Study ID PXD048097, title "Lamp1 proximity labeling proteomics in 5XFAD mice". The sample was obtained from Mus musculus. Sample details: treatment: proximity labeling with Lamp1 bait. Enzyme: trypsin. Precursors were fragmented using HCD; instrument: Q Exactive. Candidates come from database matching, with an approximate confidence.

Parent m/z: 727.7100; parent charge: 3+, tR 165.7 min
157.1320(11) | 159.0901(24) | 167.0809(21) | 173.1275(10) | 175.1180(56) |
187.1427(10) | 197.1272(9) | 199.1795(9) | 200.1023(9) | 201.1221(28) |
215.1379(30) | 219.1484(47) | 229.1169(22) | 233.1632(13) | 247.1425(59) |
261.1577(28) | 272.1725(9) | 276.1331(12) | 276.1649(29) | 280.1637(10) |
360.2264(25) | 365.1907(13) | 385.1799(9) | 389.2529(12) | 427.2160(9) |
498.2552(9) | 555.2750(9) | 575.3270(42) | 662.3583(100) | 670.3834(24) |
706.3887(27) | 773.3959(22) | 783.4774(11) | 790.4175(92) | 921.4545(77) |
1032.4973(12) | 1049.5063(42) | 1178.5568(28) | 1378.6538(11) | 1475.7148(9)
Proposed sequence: VFLFQAPSLEQMQSWITR, 0.99
Elemental formula: C101H153N25O27S | Calculated monoisotopic mass: 2180.1088 Da | Matched intensity: 84% | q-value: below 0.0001 | From protein: PH and SEC7 domain-containing protein 1 (Psd, Q5DTT2) | Protein positions: 846-863 | Taxon: Mus musculus | Order not fixed by the main ion series: V1-F2, F4-A6, P7-L9
Peaks accounted for:
159.0901,immonium W
173.1275,int. SL-CO
175.1180,y1
187.1427,int. IT-CO
197.1272,int. IT-H2O
200.1023,int. QA
201.1221,int. SL
215.1379,int. IT
219.1484,a2
233.1632,int. FL-CO
247.1425,b2
261.1577,int. FL
276.1331,int. FQ
276.1649,y2
360.2264,b3
389.2529,y3
427.2160,int. PSLE
555.2750,int. PSLEQ
575.3270,y4
662.3583,y5
706.3887,b6
773.3959,y6-NH3
790.4175,y6
921.4545,y7
1049.5063,y8
1178.5568,y9
1475.7148,y12